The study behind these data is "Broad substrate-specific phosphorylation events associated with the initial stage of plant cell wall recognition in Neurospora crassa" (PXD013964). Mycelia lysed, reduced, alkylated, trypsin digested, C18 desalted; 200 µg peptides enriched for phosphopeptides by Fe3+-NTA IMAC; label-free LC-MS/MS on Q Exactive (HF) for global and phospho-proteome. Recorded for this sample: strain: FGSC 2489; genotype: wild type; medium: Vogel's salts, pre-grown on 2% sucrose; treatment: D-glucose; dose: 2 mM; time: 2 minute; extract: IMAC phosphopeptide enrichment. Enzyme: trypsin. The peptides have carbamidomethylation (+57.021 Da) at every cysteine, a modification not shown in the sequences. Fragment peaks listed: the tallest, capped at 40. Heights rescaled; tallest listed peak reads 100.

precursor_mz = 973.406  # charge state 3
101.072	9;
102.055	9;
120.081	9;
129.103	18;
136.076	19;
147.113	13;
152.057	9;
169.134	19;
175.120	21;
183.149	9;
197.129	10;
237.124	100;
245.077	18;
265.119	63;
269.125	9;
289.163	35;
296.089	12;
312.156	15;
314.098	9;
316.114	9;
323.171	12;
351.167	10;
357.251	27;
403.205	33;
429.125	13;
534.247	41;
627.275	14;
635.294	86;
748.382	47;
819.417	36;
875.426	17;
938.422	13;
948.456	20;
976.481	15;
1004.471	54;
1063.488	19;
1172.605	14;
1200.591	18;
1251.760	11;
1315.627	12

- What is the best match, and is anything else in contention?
  TYLPRDEEPVDES[Phospho]DEDEALTMNGGR [near certain]

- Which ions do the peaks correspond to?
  {"175.120": "y1", "289.163": "y3", "403.205": "y4", "534.247": "y5", "635.294": "y6", "748.382": "y7", "819.417": "y8", "948.456": "y9", "1063.488": "y10", "265.119": "b2", "875.426": "b7", "1004.471": "b8", "1200.591": "b10", "1315.627": "b11", "237.124": "a2", "976.481": "a8", "1172.605": "a10", "169.134": "internal PV-CO", "197.129": "internal PV", "245.077": "internal DE", "312.156": "internal PVD", "316.114": "internal DEA", "627.275": "internal PRDEE", "102.055": "E immonium", "136.076": "Y immonium"}

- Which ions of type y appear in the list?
  y1, y3, y4, y5, y6, y7, y8, y9 and y10.